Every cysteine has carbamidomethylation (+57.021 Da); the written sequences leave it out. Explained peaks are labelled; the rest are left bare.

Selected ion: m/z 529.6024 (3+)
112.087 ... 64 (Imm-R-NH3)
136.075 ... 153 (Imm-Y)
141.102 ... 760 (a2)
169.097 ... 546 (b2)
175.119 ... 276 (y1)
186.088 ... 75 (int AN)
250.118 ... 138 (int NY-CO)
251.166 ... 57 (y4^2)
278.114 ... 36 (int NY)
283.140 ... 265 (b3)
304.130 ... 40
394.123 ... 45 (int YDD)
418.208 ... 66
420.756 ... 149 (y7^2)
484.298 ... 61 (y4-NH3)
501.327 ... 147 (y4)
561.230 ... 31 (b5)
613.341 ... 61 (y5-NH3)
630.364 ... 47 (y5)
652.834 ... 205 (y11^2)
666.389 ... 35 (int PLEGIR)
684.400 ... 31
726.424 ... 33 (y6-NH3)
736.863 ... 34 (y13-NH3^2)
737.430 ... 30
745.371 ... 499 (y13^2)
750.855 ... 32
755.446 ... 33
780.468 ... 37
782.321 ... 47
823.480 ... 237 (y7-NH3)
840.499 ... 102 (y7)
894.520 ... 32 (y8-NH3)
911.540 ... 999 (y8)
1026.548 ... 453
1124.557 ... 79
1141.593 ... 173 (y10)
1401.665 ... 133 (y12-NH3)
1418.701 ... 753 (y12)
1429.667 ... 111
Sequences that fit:
- PANYDDAPLEGIRR [0.99]
Chemical formula: C68H107N21O23
Precursor error: +0.3 ppm
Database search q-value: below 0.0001
Source protein: 5-oxoprolinase (SMACR_03136, A0A8S8ZXX1)
Protein positions: 41-54
Organism: Sordaria macrospora
Peptide ends: one end was not made by the enzyme

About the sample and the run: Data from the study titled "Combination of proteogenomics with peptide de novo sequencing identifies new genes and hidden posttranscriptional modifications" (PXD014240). The material is from Sordaria macrospora. For digestion, trypsin was used.